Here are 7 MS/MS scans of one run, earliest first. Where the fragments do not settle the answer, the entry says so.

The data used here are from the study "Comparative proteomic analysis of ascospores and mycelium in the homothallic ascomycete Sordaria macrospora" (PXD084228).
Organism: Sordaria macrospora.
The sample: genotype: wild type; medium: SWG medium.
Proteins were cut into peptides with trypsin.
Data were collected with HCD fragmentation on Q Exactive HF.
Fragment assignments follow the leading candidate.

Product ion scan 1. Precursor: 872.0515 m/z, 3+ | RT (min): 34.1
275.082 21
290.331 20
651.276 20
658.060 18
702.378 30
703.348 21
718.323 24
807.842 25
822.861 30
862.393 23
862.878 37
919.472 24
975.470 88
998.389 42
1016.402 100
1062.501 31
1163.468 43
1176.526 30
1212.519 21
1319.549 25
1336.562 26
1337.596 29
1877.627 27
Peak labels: y7 = 702.38, y10 = 975.47, b11-H2O = 998.39, b11 = 1016.40, y11 = 1062.50, b12 = 1163.47, y12 = 1176.53, y13-NH3 = 1319.55, y13 = 1336.56
Best match: ASGGM[Oxidation]HDASSVFIC[Carbamidomethyl]NSGSEANEAGIK isolated at M+2, 90%

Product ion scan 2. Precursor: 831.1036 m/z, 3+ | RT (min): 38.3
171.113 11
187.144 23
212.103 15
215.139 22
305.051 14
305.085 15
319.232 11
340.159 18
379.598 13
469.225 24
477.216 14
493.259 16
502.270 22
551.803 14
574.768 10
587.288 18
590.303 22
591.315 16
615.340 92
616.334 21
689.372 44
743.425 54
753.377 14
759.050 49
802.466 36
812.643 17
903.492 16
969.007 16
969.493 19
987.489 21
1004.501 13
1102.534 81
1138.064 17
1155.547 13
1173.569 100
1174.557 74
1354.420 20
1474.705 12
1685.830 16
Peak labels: int(VA) = 171.11, a2 = 187.14, int(PN) = 212.10, b2 = 215.14, int(PNQ) = 340.16, int(PELE) = 469.23, int(PNQH) = 477.22, y10++ = 587.29, int(PNQHL) = 590.30, y5 = 615.34, int(PNQHLV) = 689.37, y6 = 743.43, y20+++ = 759.05, b8 = 903.49, y8-H2O = 969.49, y8 = 987.49, y9 = 1102.53, y20++ = 1138.06, y10-H2O = 1155.55, y10 = 1173.57, y15 = 1685.83
Best match: LTPNQHLVLSNVADEDKPELEK isolated at M+2, 80%; alternatively LTPNQHLVLSN[Deamidated]VADEDKPELEK isolated at M+1, 5%

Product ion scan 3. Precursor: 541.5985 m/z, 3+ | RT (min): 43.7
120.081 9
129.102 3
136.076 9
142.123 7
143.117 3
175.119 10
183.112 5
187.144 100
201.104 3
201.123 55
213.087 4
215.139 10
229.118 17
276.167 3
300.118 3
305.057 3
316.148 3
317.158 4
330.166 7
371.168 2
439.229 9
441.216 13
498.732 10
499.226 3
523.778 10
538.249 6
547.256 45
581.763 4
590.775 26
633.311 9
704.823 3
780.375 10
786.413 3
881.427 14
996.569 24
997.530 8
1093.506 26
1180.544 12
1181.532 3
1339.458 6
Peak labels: F immonium = 120.08, Y immonium = 136.08, y1 = 175.12, int(IS-H2O) = 183.11, a2 = 187.14, int(IS) = 201.12, int(PD) = 213.09, b2 = 215.14, int(ID) = 229.12, y2 = 276.17, int(SPD) = 300.12, int(DIS) = 316.15, y4++ = 317.16, b3 = 330.17, y3 = 439.23, y6++ = 441.22, y7++ = 498.73, y8-H2O++ = 538.25, y8++ = 547.26, y9-H2O++ = 581.76, y9++ = 590.78, y4 = 633.31, y11++ = 704.82, y5 = 780.38, y6 = 881.43, y8 = 1093.51, y9 = 1180.54
Best match: TIDISPDTFH[Carbamidomethyl]YTR, 90%

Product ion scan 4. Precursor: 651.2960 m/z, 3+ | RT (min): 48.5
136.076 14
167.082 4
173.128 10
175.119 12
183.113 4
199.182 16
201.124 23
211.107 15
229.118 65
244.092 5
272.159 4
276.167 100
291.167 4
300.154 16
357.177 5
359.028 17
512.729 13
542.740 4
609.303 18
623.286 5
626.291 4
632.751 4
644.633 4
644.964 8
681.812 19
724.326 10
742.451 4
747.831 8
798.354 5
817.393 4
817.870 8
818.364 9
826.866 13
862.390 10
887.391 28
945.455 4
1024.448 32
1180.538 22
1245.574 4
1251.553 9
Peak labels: Y immonium = 136.08, y1 = 175.12, a2 = 201.12, b2-H2O = 211.11, b2 = 229.12, int(DQ) = 244.09, a3 = 272.16, y2 = 276.17, b3 = 300.15, b4 = 357.18, y8++ = 512.73, y5 = 609.30, y11++ = 626.29, y12-NH3++ = 681.81, y6 = 724.33, y13++ = 747.83, y14++ = 798.35, y15-H2O++ = 817.87, y15-NH3++ = 818.36, y15++ = 826.87, y16++ = 862.39, y7 = 887.39, y8 = 1024.45, y10 = 1180.54
Best match: [Formyl]-TVAGTDQAGVHYDFADTR, 85%

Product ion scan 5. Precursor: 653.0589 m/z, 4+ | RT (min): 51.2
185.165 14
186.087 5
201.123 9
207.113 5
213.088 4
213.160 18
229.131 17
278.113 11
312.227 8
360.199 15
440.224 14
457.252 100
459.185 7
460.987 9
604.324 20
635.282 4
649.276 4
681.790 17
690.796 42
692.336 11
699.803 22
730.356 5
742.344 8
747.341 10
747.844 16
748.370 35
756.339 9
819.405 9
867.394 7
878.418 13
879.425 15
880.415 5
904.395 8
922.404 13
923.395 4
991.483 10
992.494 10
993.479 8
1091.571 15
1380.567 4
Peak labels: int(NA) = 186.09, int(PD) = 213.09, y4++ = 229.13, int(YN) = 278.11, y3 = 360.20, y4-NH3 = 440.22, y4 = 457.25, y5 = 604.32, b10++ = 649.28, b11-H2O++ = 690.80, b11++ = 699.80, y7-H2O = 730.36, b12-H2O++ = 747.34, b12-H2O++ M+1 = 747.84, y7 = 748.37, b12++ = 756.34, y8 = 819.41, b7-H2O = 904.40, b7 = 922.40, b11-H2O = 1380.57
Best match: EELEHFHPDYTIYNAGSFPANR isolated at M+2, 85%

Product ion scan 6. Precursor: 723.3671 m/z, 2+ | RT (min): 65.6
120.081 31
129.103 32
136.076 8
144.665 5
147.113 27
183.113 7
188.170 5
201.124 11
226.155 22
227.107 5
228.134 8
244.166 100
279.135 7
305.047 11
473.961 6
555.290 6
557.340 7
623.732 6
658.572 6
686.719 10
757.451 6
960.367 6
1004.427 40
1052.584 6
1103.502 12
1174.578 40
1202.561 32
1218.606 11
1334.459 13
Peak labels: F immonium = 120.08, y1-H2O = 129.10, Y immonium = 136.08, y1 = 147.11, y2-H2O = 226.16, b2 = 228.13, y2 = 244.17, y5 = 557.34, b8 = 1004.43, b9 = 1103.50, a10 = 1174.58, b10 = 1202.56, y10 = 1218.61
Best match: INFTLYDDVVPK, carrying a sodium ion in place of a proton (+21.982 Da) at an undetermined site, 90%

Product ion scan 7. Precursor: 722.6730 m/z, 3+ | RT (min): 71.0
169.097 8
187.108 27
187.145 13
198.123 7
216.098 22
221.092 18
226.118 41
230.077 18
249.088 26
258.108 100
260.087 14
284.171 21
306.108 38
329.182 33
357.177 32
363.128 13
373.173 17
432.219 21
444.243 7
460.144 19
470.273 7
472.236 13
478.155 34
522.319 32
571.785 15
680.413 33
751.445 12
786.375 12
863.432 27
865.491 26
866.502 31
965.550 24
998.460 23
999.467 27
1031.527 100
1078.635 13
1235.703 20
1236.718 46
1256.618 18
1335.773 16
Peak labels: a2 = 221.09, int(GGD) = 230.08, b2 = 249.09, b3 = 306.11, b4 = 363.13, y7++ = 432.22, b5-H2O = 460.14, b5 = 478.16, y4 = 522.32, y10-NH3++ = 571.79, y7 = 863.43, y9 = 1031.53, y11 = 1256.62
Best match: [Formyl]-GYGGDVWFPQPAPEDHPLR, 35%